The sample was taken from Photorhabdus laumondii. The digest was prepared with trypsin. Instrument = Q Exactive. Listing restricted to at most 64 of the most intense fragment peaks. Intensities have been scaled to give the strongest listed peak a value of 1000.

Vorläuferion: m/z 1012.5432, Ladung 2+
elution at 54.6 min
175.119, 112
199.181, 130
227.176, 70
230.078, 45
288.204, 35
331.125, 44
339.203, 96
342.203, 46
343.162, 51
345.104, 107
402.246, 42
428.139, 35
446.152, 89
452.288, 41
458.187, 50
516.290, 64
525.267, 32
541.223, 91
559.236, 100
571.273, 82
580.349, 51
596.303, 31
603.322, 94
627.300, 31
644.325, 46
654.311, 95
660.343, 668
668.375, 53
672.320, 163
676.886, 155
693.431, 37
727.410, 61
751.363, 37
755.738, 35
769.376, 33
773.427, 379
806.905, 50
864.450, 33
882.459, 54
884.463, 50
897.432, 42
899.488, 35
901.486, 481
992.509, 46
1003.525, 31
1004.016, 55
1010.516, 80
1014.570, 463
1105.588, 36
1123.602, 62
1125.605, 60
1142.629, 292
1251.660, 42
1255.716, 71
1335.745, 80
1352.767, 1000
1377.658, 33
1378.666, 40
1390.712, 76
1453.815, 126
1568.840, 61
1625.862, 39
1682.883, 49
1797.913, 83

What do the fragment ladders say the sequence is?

Precursor: m/z 1012.5432; charge: 2+; neutral mass: 2023.072 Da.

In the y series, reading runs from the C-terminus and begins at water plus a proton (19.018):
y1 175.119: +156.101 = R
y2 288.204: +113.085 = L/I
y3 402.246: +114.042 = N
y4 516.290: +114.044 = N
y5 603.322: +87.032 = S
y6 660.343: +57.021 = G
y7 773.427: +113.084 = L/I
y8 901.486: +128.059 = Q
y9 1014.570: +113.084 = L/I
y10 1142.629: +128.059 = Q
y11 1255.716: +113.087 = L/I
y12 1352.767: +97.051 = P
y13 1453.815: +101.048 = T
y14 1568.840: +115.025 = D
y15 1625.862: +57.022 = G
y16 1682.883: +57.021 = G
y17 1797.913: +115.030 = D
Remaining mass between the last y ion and MH+: 226.17 = maybe L/I + L/I

The b-ion series, read from the N-terminus, with a start of 1.007 (one proton):
b2 227.176: +226.169 = maybe L/I + L/I
b3 342.203: +115.027 = D
b? 571.273: +229.070 = a gap that may be D + N (this step gives no order)
b? 672.320: +101.047 = T
b? 769.376: +97.056 = P
b? 882.459: +113.083 = L/I
b? 1010.516: +128.057 = Q
b? 1123.602: +113.086 = L/I
b? 1251.660: +128.058 = Q

What the steps support is [226.169]DGGDTPLQLQLGSNNLR; they leave the rest open. I and L are not distinguished.

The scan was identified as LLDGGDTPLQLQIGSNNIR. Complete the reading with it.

226.169: LL, 226.168 by calculation
Its calculated mass is 2023.070 Da, and the precursor gives 2023.072.

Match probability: 99%
Assigned peaks:
  175.119 y1
  199.181 a2
  227.176 b2
  230.078 int DGG
  288.204 y2
  331.125 int GGDT
  339.203 int PLQ
  342.203 b3
  343.162 int LDGG
  345.104 int DGGD
  402.246 y3
  452.288 int PLQL
  516.290 y4
  571.273 b6
  580.349 int PLQLQ
  603.322 y5
  644.325 a7
  654.311 b7-H2O
  660.343 y6
  668.375 y12-NH3^2
  672.320 b7
  676.886 y12^2
  693.431 int PLQLQI
  727.410 y13^2
  751.363 b8-H2O
  769.376 b8
  773.427 y7
  864.450 b9-H2O
  882.459 b9
  884.463 y8-NH3
  901.486 y8
  992.509 b10-H2O
  1010.516 b10
  1014.570 y9
  1105.588 b11-H2O
  1123.602 b11
  1125.605 y10-NH3
  1142.629 y10
  1251.660 b12
  1255.716 y11
  1335.745 y12-NH3
  1352.767 y12
  1453.815 y13
  1568.840 y14
  1625.862 y15
  1682.883 y16
  1797.913 y17